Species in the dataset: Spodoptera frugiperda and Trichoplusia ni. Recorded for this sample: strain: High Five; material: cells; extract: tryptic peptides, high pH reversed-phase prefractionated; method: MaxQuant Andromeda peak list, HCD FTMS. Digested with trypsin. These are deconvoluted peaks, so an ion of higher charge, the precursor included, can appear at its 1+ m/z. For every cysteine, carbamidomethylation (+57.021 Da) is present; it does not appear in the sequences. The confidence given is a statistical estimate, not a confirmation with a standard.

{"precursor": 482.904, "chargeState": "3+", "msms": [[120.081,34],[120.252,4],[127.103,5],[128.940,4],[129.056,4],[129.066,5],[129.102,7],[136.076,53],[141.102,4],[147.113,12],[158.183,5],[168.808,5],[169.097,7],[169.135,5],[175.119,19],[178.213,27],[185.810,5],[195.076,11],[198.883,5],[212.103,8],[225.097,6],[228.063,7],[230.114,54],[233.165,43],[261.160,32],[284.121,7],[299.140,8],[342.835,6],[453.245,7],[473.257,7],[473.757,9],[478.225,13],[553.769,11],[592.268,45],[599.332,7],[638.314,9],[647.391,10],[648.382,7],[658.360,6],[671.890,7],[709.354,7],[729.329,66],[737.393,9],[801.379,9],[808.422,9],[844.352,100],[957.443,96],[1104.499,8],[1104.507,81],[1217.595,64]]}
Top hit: TQIFLDHNSSER
Est. probability: 99%
Modified residues: none | Molecular formula: C61H95N19O22 | Calculated mass: 1445.6899 Da | Matched intensity: 67% | Bond coverage: 8 of 11 | Neutral mass: 1445.690 Da | Stretches of unproven order: T1-Q2, S9-E11
Ions assigned:
y1 +R: 175.119
y4 +SSE: 478.225
y5 +N: 592.268
y6 +H: 729.329
y7 +D: 844.352
y8 +L: 957.443
y9 +F: 1104.507
y10 +I: 1217.595
b2 +TQ: 230.114
b2-H2O: 212.103
int. IF-CO: 233.165
int. IF: 261.160
immonium F: 120.081